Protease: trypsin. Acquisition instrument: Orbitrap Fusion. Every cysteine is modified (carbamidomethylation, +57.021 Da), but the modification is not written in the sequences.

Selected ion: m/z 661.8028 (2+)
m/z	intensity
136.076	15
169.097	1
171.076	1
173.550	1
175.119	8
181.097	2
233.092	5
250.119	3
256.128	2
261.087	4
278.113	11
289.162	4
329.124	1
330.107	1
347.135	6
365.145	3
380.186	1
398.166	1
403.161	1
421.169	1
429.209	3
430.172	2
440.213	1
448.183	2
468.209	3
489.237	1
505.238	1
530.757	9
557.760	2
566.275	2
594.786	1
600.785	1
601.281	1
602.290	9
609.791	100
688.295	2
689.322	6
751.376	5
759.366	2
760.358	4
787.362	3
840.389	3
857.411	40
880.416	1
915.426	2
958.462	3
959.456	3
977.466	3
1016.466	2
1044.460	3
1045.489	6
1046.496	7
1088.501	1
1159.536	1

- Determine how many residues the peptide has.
  Number of residues: 12.

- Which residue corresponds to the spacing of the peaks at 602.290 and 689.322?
  Spacing 87.032 -> serine (S), residue mass 87.032.

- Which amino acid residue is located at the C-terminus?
  Arginine, R.

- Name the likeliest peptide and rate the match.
  YNSTPASPSENR (prob. 0.99)

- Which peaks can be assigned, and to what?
  - y1, 175.12
- y2, 289.16
- y4, 505.24
- y5, 602.29
- y6, 689.32
- y7, 760.36
- y8, 857.41
- y8(2+), 429.21
- y9, 958.46
- y10, 1045.49
- y11, 1159.54
- b2, 278.11
- b3, 365.15
- y8-NH3, 840.39
- b2-NH3, 261.09
- b3-H2O, 347.14
- b4-H2O, 448.18
- a2, 250.12
- int PA, 169.10
- int PAS, 256.13
- int PASPS, 440.21
- immonium Y, 136.08
- y10 M+1, 1046.50

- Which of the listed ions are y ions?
  y1, y2, y4, y5, y6, y7, y8, y9, y10 and y11.

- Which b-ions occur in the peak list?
  b2 and b3.

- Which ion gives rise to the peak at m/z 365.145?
  m/z 365.145 is due to b3, that is, the first 3 residues (YNS), charge 1+.